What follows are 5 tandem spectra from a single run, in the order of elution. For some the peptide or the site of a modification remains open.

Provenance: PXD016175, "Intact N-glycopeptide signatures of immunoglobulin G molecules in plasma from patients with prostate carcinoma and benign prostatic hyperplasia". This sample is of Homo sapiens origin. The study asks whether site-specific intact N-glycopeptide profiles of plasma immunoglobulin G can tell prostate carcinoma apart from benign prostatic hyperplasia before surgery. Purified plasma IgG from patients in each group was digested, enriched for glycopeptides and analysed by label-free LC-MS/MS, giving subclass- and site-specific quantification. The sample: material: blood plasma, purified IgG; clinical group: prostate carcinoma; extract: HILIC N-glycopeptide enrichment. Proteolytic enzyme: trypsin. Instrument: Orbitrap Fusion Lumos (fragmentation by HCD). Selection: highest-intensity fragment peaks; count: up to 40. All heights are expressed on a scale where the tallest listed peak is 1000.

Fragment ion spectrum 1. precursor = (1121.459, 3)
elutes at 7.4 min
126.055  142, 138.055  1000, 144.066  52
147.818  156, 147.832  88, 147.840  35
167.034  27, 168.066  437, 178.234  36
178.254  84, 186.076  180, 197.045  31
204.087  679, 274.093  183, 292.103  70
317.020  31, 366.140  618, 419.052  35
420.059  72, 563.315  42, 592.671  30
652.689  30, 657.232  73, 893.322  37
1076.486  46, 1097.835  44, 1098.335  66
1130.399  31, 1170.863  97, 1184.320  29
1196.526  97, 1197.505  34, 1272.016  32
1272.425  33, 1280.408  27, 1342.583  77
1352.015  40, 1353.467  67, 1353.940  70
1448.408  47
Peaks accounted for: nothing assigned
Call: unassigned

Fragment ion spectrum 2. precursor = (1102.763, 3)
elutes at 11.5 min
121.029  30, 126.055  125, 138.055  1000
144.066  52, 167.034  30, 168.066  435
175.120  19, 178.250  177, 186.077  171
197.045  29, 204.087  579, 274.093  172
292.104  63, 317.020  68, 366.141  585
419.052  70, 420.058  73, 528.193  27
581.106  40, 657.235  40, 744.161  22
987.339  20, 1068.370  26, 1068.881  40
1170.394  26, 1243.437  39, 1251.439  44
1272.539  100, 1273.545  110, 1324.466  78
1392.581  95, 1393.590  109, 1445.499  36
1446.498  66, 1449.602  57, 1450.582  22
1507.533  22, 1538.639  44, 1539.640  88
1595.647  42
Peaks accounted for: nothing assigned
Call: none found

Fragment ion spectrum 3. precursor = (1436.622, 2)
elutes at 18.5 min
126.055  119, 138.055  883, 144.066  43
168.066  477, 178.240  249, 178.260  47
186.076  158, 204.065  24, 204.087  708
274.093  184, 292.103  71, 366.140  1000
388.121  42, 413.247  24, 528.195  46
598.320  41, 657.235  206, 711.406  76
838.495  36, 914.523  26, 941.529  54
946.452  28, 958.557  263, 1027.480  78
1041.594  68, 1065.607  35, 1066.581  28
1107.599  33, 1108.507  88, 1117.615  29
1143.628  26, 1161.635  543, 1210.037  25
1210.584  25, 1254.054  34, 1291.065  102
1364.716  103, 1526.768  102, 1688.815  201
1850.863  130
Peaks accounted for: 138.055 (oxonium HexNAc fragment) | 144.066 (oxonium HexNAc fragment) | 168.066 (oxonium HexNAc-2H2O) | 186.076 (oxonium HexNAc-H2O) | 204.087 (oxonium HexNAc) | 274.093 (oxonium NeuAc-H2O) | 292.103 (oxonium NeuAc) | 366.140 (oxonium HexHexNAc) | 413.247 (b(4)) | 528.195 (oxonium Hex2HexNAc) | 598.320 (b(6)) | 657.235 (oxonium HexHexNAcNeuAc) | 711.406 (b(7)) | 958.557 (Y0) | 1161.635 (Y1) | 1364.716 (Y2) | 1526.768 (Y3) | 1688.815 (Y4) | 1850.863 (Y5)
Call: TPLTAN[Glycan:HexNAc4Hex5NeuAc1]ITK (prob. 0.90)

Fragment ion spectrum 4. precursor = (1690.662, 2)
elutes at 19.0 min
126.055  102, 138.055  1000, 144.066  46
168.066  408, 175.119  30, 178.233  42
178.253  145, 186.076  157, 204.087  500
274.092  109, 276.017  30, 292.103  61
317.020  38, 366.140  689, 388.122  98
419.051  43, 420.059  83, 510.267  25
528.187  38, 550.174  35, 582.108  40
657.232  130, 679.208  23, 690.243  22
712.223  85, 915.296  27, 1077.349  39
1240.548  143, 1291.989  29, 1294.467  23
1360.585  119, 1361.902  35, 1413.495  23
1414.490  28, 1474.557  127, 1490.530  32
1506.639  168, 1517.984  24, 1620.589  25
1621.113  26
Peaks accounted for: 138.055 (oxonium HexNAc fragment) | 144.066 (oxonium HexNAc fragment) | 168.066 (oxonium HexNAc-2H2O) | 175.119 (y(1)) | 186.076 (oxonium HexNAc-H2O) | 204.087 (oxonium HexNAc) | 274.092 (oxonium NeuAc-H2O) | 292.103 (oxonium NeuAc) | 366.140 (oxonium HexHexNAc) | 510.267 (y(4)) | 528.187 (oxonium Hex2HexNAc) | 657.232 (oxonium HexHexNAcNeuAc) | 1360.585 (Y1) | 1506.639 (Y1+Fuc)
Call: EEQFN[Glycan:HexNAc4Hex6Fuc1NeuAc1]STFR as its M+1 isotope (prob. 0.90)

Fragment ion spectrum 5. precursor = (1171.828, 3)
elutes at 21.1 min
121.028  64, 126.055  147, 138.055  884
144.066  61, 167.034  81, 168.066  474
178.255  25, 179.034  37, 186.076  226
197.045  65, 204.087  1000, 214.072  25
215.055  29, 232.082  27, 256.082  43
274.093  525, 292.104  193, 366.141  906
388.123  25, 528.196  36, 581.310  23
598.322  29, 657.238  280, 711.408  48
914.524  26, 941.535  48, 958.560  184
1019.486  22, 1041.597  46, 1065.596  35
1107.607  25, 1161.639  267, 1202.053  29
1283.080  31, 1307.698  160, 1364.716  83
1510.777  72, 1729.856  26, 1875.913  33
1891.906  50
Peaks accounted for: 138.055 (oxonium HexNAc fragment) | 144.066 (oxonium HexNAc fragment) | 168.066 (oxonium HexNAc-2H2O) | 186.076 (oxonium HexNAc-H2O) | 204.087 (oxonium HexNAc) | 274.093 (oxonium NeuAc-H2O) | 292.104 (oxonium NeuAc) | 366.141 (oxonium HexHexNAc) | 528.196 (oxonium Hex2HexNAc) | 598.322 (b(6)) | 657.238 (oxonium HexHexNAcNeuAc) | 711.408 (b(7)) | 958.560 (Y0) | 1161.639 (Y1) | 1307.698 (Y1+Fuc) | 1364.716 (Y2) | 1510.777 (Y2+Fuc)
Call: TPLTAN[Glycan:HexNAc5Hex5Fuc1NeuAc2]ITK as its M+1 isotope (prob. 0.90)